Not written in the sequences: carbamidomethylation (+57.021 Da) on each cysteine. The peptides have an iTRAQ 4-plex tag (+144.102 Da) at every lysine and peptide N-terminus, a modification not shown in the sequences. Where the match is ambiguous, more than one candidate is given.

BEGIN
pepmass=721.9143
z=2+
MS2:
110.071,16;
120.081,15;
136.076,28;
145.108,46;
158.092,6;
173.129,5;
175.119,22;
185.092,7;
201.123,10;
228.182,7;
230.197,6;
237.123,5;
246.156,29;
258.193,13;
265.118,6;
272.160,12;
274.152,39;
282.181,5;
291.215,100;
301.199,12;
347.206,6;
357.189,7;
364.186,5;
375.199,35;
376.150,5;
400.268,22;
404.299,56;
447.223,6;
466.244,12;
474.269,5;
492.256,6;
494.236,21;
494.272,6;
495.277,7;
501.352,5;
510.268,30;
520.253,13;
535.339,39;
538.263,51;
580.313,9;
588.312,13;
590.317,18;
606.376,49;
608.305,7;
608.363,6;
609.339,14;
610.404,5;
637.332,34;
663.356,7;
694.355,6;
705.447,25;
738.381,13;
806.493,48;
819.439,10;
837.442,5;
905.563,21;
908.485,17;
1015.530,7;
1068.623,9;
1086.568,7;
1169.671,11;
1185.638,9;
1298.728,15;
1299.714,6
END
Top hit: ETYVTVAMLK - 0.99
Formula: C60[13C]6H111N13[15N]2O18S
Error: +3.2 ppm
Matched intensity: 71%
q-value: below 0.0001
Source protein: Cation channel sperm-associated auxiliary subunit beta (Catsperb, A2RTF1)
Protein positions: 380-389
Protein's organism: Mus musculus
Stretches of unproven order: none
Matched peaks: imm Y at 136.076, intact tag at 145.108, int(VT-CO) at 173.129, int(VT) at 201.123, int(TY-CO) at 237.123, a(1) at 246.156, int(TY) at 265.118, int(TVA) at 272.160, b(1) at 274.152, y(1) at 291.215, a(2) at 347.206, b(2)-H2O at 357.189, int(TYV) at 364.186, b(2) at 375.199, y(2) at 404.299, a(3) at 510.268, b(3)-H2O at 520.253, y(3) at 535.339, b(3) at 538.263, y(4) at 606.376, a(4) at 609.339, b(4) at 637.332, y(5) at 705.447, b(5) at 738.381, y(6) at 806.493, b(6)-H2O at 819.439, b(6) at 837.442, y(7) at 905.563, b(7) at 908.485, y(8) at 1068.623, y(9) at 1169.671

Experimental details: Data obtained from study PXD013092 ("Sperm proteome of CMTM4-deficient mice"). The sample derives from Mus musculus. Experimental condition: material: sperm; itraq mix: Cmtm4 knockout and wild type. The proteins had been digested by trypsin. The instrument was Q Exactive.